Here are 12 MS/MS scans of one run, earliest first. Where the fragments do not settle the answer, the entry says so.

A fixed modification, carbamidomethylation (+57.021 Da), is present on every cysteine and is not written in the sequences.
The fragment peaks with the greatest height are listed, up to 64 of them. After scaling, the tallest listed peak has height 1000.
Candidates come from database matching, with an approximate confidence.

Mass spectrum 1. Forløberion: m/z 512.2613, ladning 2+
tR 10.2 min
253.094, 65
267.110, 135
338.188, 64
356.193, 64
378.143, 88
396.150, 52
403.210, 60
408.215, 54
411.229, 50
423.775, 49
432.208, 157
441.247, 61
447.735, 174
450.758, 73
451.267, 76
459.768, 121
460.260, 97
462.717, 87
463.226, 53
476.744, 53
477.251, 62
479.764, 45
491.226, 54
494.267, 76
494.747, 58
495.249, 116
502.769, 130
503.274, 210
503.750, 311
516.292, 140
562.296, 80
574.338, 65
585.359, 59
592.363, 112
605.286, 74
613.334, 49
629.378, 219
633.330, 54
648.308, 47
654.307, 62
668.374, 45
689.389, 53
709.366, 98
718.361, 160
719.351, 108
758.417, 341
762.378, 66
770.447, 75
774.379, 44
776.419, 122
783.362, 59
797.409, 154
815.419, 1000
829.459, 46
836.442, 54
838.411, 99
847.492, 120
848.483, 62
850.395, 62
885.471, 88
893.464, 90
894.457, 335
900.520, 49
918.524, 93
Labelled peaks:
- y(5), 605.286
- y(7) +PL, 815.419
- y(7)++, 408.215
- y(8)++ +H, 476.744
- b(7), 718.361
- parent-NH3++, 503.750
Top hit: AHPLGQNMR [0.95]

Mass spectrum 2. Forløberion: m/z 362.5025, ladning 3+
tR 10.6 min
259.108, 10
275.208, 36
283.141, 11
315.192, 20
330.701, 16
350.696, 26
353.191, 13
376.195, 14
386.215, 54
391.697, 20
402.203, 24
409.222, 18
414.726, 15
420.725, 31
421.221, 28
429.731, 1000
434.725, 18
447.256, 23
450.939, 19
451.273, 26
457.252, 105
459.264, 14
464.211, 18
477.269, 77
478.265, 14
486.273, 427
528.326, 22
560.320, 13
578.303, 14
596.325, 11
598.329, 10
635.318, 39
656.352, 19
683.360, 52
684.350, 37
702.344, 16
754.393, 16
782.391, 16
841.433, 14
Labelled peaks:
- y(2) +KK, 275.208
- y(4) +GD, 447.256
- y(5) +M, 578.303
- y(6) +G, 635.318
- y(7) +F, 782.391
- y(7)++, 391.697
Top hit: SSEFGMGDKK [0.90]

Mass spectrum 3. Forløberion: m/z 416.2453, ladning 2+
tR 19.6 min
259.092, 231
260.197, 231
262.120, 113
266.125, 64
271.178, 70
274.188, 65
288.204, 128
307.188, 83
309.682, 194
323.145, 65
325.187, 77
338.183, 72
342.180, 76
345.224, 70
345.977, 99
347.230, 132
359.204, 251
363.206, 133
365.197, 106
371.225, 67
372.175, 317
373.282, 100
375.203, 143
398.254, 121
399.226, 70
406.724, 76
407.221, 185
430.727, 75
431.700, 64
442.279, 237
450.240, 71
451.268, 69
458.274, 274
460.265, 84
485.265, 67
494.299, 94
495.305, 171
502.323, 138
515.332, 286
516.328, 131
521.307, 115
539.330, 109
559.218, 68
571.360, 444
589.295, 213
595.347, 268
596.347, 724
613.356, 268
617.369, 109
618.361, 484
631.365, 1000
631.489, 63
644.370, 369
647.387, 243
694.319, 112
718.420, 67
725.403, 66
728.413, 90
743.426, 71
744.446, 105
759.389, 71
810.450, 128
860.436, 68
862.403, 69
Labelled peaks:
- y(2) +LK, 260.197
- y(3) +S, 347.230
- b(2) +EE, 259.092
- b(3) +L, 372.175
- b(4) +L, 485.265
Top hit: EELLSLK [0.80]; else EEILSLK [0.10]; else none of these [0.10]
I/L variants: identical fragment masses.

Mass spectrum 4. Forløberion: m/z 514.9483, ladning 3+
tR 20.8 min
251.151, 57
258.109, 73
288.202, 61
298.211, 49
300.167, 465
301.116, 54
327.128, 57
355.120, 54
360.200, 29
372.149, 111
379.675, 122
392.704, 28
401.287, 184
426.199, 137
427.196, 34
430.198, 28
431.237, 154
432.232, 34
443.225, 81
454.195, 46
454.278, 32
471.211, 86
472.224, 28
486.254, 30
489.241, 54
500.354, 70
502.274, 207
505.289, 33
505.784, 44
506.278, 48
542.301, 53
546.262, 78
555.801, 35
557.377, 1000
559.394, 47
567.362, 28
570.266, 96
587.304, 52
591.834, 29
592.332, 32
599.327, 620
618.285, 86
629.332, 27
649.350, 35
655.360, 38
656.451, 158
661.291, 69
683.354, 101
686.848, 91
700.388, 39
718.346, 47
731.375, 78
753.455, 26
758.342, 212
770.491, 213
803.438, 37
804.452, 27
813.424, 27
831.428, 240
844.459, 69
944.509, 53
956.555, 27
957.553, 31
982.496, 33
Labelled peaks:
- y(3) +ANR, 360.200
- y(4) +A, 431.237
- y(5) +A, 502.274
- y(6) +P, 599.327
- y(6)++, 300.167
- b(6), 718.346
- b(7) +L, 831.428
- b(8) +I, 944.509
- b(7)-H2O, 813.424
- a(7), 803.438
- internal KEDL, 486.254
Top hit: MLTKEDLIPAAANR [0.90]
Likely interfering peptide: AGENVGVLLR, charge 2, m/z 514.30; its peaks: b(3) 258.109, y(2) 288.202, y(3) 401.287, y(4) 500.354, y(5) 557.377, y(6) 656.451, y(7) 770.491, y(9) 956.555

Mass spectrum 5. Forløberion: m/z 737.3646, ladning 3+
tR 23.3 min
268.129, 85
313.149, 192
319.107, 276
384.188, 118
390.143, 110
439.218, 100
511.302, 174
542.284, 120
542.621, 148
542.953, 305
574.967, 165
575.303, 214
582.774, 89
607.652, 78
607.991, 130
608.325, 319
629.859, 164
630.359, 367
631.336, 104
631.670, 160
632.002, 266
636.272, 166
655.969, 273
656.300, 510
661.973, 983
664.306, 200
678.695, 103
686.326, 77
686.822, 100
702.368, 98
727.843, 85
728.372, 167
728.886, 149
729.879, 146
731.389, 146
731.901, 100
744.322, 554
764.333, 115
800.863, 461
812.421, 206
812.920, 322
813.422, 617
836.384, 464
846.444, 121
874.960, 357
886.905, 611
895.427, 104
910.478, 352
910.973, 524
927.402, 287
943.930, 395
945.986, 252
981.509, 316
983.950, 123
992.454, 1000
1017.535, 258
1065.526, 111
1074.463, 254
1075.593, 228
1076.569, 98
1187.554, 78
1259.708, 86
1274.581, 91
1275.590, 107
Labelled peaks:
- y(7)++, 439.218
- y(8) +D, 992.454
- y(10)++ +TA, 582.774
- y(11)++ +Y, 664.306
- y(12)++ +C, 744.322
- y(13)++ +L, 800.863
- y(14)++ +A, 836.384
- y(15)++ +T, 886.905
- y(16)++ +N, 943.930
- y(17)+++ +P, 661.973
- internal PNT, 313.149
- internal PNTA, 384.188
Top hit: LLPNTALCYTADDAVRTCR [0.99]
Likely interfering peptide: TPSLFYQGMEGSR, charge 2, m/z 736.85; its peaks: y(6) 636.272, y(7) 764.333, y(8) 927.402, y(9) 1074.463, y(10) 1187.554, y(11) 1274.581

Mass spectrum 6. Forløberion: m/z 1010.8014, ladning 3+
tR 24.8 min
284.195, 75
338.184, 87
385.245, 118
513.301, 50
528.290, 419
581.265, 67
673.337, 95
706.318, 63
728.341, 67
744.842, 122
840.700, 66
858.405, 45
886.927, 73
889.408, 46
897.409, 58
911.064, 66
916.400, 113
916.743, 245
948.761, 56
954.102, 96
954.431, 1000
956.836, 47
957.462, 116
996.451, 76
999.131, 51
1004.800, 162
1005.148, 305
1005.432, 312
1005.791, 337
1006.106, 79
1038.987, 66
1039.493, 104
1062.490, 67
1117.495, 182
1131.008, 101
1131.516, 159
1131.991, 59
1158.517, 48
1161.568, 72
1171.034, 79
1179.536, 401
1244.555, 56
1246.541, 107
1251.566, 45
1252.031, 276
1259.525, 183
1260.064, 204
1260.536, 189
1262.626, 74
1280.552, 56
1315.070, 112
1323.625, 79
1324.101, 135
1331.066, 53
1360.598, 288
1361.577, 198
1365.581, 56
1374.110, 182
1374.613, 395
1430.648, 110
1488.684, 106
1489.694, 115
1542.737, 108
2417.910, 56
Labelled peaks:
- y(2) +YR, 338.184
- y(5) +GGE, 581.265
- y(6) +F, 728.341
- y(8) +PE, 954.431
- y(9) +Y, 1117.495
- y(10) +E, 1246.541
- y(11) +N, 1360.598
- y(12) +K, 1488.684
- y(12)++, 744.842
- y(17)++, 1062.490
- y(18)++ +H, 1131.008
- y(19)++ +P, 1179.536
- y(22)++ +TQC, 1374.110
- y(22)+++, 916.400
- y(23)++ +I, 1430.648
- y(23)+++, 954.102
- b(3) +AVI, 284.195
- b(4) +T, 385.245
- b(5) +Q, 513.301
- b(6) +C, 673.337
- b(13), 1542.737
- b(16)++ +KNE, 957.462
- b(17)++ +Y, 1038.987
- y(19)-NH3++, 1171.034
- y(21)-NH3++, 1315.070
- y(22)-NH3++, 1365.581
- b(12)-H2O++, 706.318
- parent-H2O+++, 1004.800
- b(17)++ isotope, 1039.493
- y(18)++ isotope, 1131.516
- y(22)++ isotope, 1374.613
- y(12) isotope, 1489.694
Top hit: AVITQCPHCFNTIKNEYPEFGGEYR [0.99]

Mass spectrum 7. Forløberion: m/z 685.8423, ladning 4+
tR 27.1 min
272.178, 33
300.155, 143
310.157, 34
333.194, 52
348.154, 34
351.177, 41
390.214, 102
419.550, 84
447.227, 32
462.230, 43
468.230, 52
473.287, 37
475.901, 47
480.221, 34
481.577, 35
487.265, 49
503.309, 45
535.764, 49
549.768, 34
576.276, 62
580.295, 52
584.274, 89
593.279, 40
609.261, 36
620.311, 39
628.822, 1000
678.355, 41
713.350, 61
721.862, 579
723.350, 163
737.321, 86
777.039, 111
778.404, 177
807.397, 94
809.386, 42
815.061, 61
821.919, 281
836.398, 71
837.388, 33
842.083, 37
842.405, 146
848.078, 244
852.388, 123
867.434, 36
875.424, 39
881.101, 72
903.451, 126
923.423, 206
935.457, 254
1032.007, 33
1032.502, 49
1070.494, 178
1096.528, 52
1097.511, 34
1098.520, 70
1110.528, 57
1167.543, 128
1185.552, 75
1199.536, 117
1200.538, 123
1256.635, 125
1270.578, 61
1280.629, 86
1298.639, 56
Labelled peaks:
- y(2) +WK, 333.194
- y(3) +G, 390.214
- y(8)++, 487.265
- y(10)++ +AD, 580.295
- y(11) +P, 1256.635
- y(11)++, 628.822
- y(11)+++, 419.550
- y(12)++ +W, 721.862
- y(12)+++, 481.577
- y(13)++ +I, 778.404
- y(14)++ +S, 821.919
- y(15)++ +Y, 903.451
- y(17)++ +EQ, 1032.007
- y(18)++ +E, 1096.528
- y(19)+++ +H, 777.039
- y(21)+++ +VN, 848.078
- y(22)+++ +V, 881.101
- b(6), 678.355
- b(7) +E, 807.397
- b(8) +Q, 935.457
- b(8)++, 468.230
- b(9) +Y, 1098.520
- b(9)++, 549.768
- b(10) +S, 1185.552
- b(10)++, 593.279
- b(11) +I, 1298.639
- y(11)-NH3++, 620.311
- y(12)-NH3++, 713.350
- b(10)-H2O, 1167.543
- b(10)-H2O++, 584.274
- b(11)-H2O, 1280.629
- b(19)-H2O++, 1110.528
- internal VNH, 351.177
- internal VNHE, 480.221
- y(17)++ isotope, 1032.502
Top hit: VVVNHEEQYSIWPADRENALGWK [0.99]

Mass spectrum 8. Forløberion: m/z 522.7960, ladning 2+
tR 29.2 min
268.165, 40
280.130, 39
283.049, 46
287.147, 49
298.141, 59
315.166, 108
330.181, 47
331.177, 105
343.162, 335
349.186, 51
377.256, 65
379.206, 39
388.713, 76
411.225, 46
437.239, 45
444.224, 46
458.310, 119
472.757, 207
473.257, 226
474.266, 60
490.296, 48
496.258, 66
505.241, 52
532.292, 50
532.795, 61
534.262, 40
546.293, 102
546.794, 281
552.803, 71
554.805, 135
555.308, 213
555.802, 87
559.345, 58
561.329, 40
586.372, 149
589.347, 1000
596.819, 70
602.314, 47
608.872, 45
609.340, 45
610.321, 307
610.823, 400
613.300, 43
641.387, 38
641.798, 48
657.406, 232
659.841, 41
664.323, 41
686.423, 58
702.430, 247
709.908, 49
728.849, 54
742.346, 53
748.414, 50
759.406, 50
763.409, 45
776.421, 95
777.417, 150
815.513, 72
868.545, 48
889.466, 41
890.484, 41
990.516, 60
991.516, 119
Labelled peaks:
- y(3) +GFR, 379.206
- y(5) +PL, 589.347
- y(6) +L, 702.430
- y(7) +L, 815.513
- b(3) +DNL, 343.162
- a(3), 315.166
- internal PLG, 268.165
Top hit: DNLLPLGFR [0.98]

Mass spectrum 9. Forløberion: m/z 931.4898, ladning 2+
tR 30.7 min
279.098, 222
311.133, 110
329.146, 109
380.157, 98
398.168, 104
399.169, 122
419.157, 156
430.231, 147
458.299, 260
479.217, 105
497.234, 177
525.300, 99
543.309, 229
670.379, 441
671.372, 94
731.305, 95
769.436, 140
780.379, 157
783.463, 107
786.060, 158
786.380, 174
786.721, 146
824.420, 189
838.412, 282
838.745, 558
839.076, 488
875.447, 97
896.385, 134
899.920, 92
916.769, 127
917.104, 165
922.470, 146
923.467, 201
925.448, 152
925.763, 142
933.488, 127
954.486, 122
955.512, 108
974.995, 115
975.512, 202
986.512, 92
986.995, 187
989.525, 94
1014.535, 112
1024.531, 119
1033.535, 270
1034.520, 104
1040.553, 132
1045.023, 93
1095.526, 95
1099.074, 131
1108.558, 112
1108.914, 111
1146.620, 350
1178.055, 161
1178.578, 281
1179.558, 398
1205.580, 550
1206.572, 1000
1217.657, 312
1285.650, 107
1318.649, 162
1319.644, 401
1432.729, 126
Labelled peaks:
- y(9), 1033.535
- y(10) +L, 1146.620
- y(11) +A, 1217.657
- y(15)++, 824.420
- b(11)-H2O, 1040.553
Top hit: LTMEGLALTGAWVDKEK [0.90]

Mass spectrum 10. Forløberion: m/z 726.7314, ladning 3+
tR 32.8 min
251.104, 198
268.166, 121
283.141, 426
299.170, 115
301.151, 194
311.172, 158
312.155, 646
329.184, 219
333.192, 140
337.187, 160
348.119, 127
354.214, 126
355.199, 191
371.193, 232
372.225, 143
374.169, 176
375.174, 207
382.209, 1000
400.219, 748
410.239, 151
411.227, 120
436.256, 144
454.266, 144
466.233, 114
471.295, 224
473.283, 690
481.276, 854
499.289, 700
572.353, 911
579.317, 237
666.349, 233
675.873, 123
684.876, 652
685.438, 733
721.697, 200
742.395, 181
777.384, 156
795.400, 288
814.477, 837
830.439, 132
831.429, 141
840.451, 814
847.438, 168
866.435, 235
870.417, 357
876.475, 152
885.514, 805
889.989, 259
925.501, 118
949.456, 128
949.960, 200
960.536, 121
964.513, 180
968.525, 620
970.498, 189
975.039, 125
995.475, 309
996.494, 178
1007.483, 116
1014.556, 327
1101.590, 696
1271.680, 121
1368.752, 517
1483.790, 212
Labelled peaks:
- y(4), 473.283
- y(5) +V, 572.353
- y(6) +L, 685.438
- y(7) +E, 814.477
- y(8) +A, 885.514
- y(9) +E, 1014.556
- y(10) +S, 1101.590
- y(12) +GL, 1271.680
- y(13) +P, 1368.752
- y(13)++, 684.876
- y(14) +D, 1483.790
- y(14)++, 742.395
- y(16)++ +PV, 840.451
- y(17)++ +V, 889.989
- b(4), 301.151
- b(5) +V, 400.219
- b(6) +V, 499.289
- b(11), 964.513
- y(13)-H2O++, 675.873
- b(4)-H2O, 283.141
- b(5)-H2O, 382.209
- b(6)-H2O, 481.276
- a(5), 372.225
- a(6), 471.295
- internal PGL, 268.166
- internal NIA, 299.170
- internal PVD, 312.155
- internal GATV, 329.184
- internal PGLS, 355.199
- internal VPVD, 411.227
- internal PVDPG, 466.233
- internal PVDPGL, 579.317
Top hit: AGATVVPVDPGLSEAELVNIAR [0.99]

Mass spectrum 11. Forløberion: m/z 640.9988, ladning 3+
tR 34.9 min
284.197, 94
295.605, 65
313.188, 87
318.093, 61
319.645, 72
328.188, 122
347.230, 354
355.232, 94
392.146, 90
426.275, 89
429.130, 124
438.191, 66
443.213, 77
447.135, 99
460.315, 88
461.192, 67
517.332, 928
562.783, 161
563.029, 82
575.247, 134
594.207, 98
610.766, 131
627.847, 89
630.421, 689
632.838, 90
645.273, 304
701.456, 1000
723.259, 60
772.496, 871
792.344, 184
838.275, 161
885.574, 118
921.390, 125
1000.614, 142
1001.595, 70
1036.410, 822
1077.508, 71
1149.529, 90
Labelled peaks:
- y(3) +ISK, 347.230
- y(4) +I, 460.315
- y(5) +G, 517.332
- y(6) +L, 630.421
- y(7) +A, 701.456
- y(8) +A, 772.496
- y(9) +L, 885.574
- y(10) +D, 1000.614
- b(3) +VVE, 328.188
- b(4) +D, 443.213
- b(6) +SD, 645.273
- b(7) +F, 792.344
- b(8) +E, 921.390
- b(9) +D, 1036.410
- internal LGI, 284.197
- internal AALG, 313.188
- internal DSD, 318.093
- internal DFE, 392.146
- internal EDSD, 447.135
Top hit: VVEDSDFEDLAALGIISK [0.99]

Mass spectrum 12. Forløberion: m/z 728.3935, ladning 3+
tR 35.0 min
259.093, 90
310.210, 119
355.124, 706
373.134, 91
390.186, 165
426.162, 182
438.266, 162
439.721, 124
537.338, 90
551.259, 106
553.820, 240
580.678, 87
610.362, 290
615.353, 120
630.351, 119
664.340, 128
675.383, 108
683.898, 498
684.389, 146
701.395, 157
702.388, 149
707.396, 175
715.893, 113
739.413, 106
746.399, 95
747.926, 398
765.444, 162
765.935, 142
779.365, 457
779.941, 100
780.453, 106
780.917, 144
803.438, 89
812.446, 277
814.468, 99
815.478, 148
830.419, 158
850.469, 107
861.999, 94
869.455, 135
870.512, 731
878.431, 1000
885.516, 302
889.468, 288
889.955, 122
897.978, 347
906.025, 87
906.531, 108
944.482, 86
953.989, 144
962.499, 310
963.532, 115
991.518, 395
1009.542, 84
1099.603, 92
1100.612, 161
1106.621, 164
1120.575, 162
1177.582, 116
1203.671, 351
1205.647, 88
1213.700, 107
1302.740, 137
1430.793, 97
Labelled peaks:
- y(11), 1203.671
- y(12) +V, 1302.740
- y(13) +Q, 1430.793
- y(13)++, 715.893
- y(14)++ +V, 765.444
- y(16)++ +PL, 870.512
- y(17)++ +A, 906.025
- b(2) +EE, 259.093
- b(3) +N, 373.134
- y(13)-NH3++, 707.396
- y(16)-NH3++, 861.999
- b(3)-H2O, 355.124
- b(4)-H2O, 426.162
- b(9)-H2O, 962.499
- internal PLV, 310.210
- internal PLVQV, 537.338
- y(17)++ isotope, 906.531
Top hit: EENAPLVQVGGNTLLEMIKK [0.90]

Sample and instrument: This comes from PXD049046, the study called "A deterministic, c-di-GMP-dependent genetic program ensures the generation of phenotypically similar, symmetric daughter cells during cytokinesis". The sample analysed here came from Myxococcus xanthus. The study asks how the diguanylate cyclase DmxA is recruited to the cell division site in Myxococcus xanthus and how its cytokinesis-timed c-di-GMP burst yields phenotypically similar daughter cells. Proximity labelling with miniTurbo-tagged baits (DmxA, FtsK) versus an sfGFP-miniTurbo control was used in cephalexin-treated cells to find divisome partners. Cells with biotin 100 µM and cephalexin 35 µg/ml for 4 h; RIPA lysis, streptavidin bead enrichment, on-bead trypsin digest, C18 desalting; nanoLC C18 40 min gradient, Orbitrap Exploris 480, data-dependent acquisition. Experimental condition: material: cells; treatment: biotin 100 µM and cephalexin 35 µg/ml; time: 4 h; medium: 1% CTT liquid medium; extract: streptavidin enrichment of biotinylated proteins, on-bead tryptic digest. The protease used was trypsin. Peptides were fragmented with HCD and the spectra were recorded on Orbitrap Exploris 480.